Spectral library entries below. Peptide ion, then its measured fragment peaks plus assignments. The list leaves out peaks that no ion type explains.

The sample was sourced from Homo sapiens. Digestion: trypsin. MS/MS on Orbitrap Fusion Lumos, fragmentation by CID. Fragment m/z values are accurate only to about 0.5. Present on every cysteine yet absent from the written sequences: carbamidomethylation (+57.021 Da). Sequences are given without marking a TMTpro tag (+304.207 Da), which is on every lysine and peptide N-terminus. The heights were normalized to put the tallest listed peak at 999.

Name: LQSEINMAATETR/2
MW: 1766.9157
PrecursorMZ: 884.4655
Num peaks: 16
276.4 341 y2
418.4 999 b1
546.3 473 b2
547.5 231 b2 M+1
577.3 304 y5
633.4 296 b3
648.3 280 y6
734.4 207 a4
762.4 909 b4 or y7-NH3
989.7 202 b6
1006.5 310 y9
1222.7 571 y11
1333.7 352 y12-NH3
1350.7 488 y12
1464.8 223 a11
1475.8 233 b11-NH3
Estimated confidence: confident, 99%

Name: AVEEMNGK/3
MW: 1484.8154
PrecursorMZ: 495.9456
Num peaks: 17
312.0 198 y3 2+
367.4 158 b4 2+
377.4 100 y4 2+
433.0 999 b5 2+
451.4 120 y1
475.5 68 b2
476.3 27 b2 M+1
508.4 404 y2
518.4 265 b7 2+
604.4 156 b3
605.5 423 y3-NH3
622.4 200 y3
623.4 28 y3 M+1
733.4 569 b4
734.5 112 b4 M+1
864.6 95 b5
865.7 16 b5 M+1
Estimated confidence: confident, 99%

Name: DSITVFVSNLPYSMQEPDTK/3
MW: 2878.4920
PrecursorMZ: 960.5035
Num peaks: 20
451.4 108 y1
620.3 66 b3
691.0 503 b10 2+
750.5 260 y10 2+
764.4 515 y4
765.5 74 y4 M+1
820.5 205 b5
893.4 105 y5
894.2 47 y5 M+1
921.0 70 b14-H2O 2+
1004.4 999 y6-NH3
1030.4 39 y15 2+
1058.8 480 b16 2+
1066.5 112 b7
1067.5 42 b7 M+1
1206.1 57 b19-H2O 2+
1380.7 265 b10
1381.7 105 b10 M+1
1499.7 149 y10
1500.6 39 y10 M+1
Estimated confidence: confident, 99%

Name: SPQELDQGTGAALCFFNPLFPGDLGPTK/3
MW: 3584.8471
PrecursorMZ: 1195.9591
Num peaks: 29
392.3 64 b1
451.4 61 y1
545.1 423 y8 2+
618.5 209 y9 2+
649.4 177 y3
650.3 66 y3 M+1
706.4 270 y4
707.4 69 y4 M+1
780.5 118 y12 2+
819.5 67 y5
859.5 92 b5
1070.7 211 b17 2+ or y8-H2O
1102.7 124 b7
1119.7 98 b18 2+
1176.4 317 b19 2+
1235.8 206 y9
1236.7 81 y9 M+1
1250.1 999 b20 2+
1260.6 66 b9
1388.7 176 b11
1389.8 80 b11 M+1
1445.8 200 y11
1446.8 118 y11 M+1
1459.8 92 b12
1560.0 70 y12
1560.9 65 y12 M+1
1572.8 166 b13
1573.8 110 b13 M+1
1732.8 99 b14
Estimated confidence: confident, 99%